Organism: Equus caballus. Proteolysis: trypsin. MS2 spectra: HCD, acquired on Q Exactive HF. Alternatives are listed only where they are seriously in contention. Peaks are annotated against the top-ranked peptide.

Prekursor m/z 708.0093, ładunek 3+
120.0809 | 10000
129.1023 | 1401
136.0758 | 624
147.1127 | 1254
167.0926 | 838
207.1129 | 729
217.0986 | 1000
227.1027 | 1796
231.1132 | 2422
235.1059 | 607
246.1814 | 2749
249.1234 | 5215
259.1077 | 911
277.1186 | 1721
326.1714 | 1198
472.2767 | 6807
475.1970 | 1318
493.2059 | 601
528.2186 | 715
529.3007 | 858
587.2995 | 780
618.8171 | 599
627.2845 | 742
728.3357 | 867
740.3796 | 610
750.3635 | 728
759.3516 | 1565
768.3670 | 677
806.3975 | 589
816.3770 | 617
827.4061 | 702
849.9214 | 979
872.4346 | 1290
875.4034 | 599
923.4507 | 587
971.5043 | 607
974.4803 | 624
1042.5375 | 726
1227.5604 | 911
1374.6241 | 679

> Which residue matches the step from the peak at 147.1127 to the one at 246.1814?
Taking the difference yields 99.0687, in agreement with valine (V), residue mass 99.0684.

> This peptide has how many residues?
Number of residues: 18.

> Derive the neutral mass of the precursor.
Applying (m/z − 1.00728) × 3 yields 2121.006 Da.

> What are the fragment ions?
[(147.1127, "y1 +K"), (246.1814, "y2 +V"), (472.2767, "y4 +PE"), (587.2995, "y5 +D"), (759.3516, "y7 +GD"), (872.4346, "y8 +L"), (971.5043, "y9 +V"), (1042.5375, "y10 +A"), (618.8171, "y11²⁺ +H[Carbamidomethyl]"), (806.3975, "y14²⁺ +LFD"), (849.9214, "y15²⁺ +S"), (923.4507, "y16²⁺ +F"), (277.1186, "b2 +EF"), (768.3670, "b13²⁺"), (129.1023, "y1-H2O"), (259.1077, "b2-H2O"), (493.2059, "b4-H2O"), (249.1234, "a2"), (207.1129, "internal FS-CO"), (217.0986, "internal FS-H2O"), (227.1027, "internal PE"), (235.1059, "internal FS"), (326.1714, "internal PEV"), (528.2186, "internal FDH[Carbamidomethyl]A"), (120.0809, "imm. F")]

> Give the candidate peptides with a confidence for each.
EFFSLFDH[Carbamidomethyl]AVLGDDPEVK
Probability correct: 0.85
Next best: EFFSLFD[Carbamidomethyl]HAVLGDDPEVK (prob. 0.05)
The doubt is over which residue is modified.